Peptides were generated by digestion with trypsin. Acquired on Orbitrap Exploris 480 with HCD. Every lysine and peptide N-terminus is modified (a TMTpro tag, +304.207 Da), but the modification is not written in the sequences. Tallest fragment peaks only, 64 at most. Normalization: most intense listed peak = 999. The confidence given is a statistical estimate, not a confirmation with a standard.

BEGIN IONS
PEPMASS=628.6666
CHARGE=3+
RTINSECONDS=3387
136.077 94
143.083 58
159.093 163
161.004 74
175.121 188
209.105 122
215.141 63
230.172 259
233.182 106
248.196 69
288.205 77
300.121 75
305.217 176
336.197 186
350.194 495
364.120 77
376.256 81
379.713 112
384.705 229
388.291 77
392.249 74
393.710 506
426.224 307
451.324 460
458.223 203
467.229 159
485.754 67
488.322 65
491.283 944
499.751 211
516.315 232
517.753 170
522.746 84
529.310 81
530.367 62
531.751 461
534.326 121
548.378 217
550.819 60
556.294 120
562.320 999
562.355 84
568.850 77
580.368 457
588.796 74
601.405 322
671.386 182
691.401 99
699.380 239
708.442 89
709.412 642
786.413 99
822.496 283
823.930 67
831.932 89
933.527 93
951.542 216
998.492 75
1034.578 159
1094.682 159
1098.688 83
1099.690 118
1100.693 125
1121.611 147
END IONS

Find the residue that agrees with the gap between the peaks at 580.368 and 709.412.
Taking the difference yields 129.044, in agreement with glutamate (E), residue mass 129.043.

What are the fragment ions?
{"562.320": "b3+", "491.283": "b2+", "709.412": "y3+", "393.710": "b5++", "350.194": "b4++", "531.751": "b7++", "451.324": "y1+", "580.368": "y2+", "822.496": "y4+", "699.380": "b4+", "384.705": "b5-H2O++", "951.542": "y5+", "458.223": "b6-H2O++", "671.386": "a4+", "305.217": "whole tag", "467.229": "b6++", "1034.578": "y6-CH4SO+", "1121.611": "y7-CH4SO+", "209.105": "int AH", "534.326": "a3+", "786.413": "b5+", "691.401": "y3-H2O+", "933.527": "y5-H2O+", "522.746": "b7-H2O++", "562.355": "y2-H2O+", "376.256": "b1+", "364.120": "int SM(+15.99)E", "998.492": "b7-CH4SO+"}

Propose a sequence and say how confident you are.
* ADAHSM(+15.99)ELEEK (almost certain)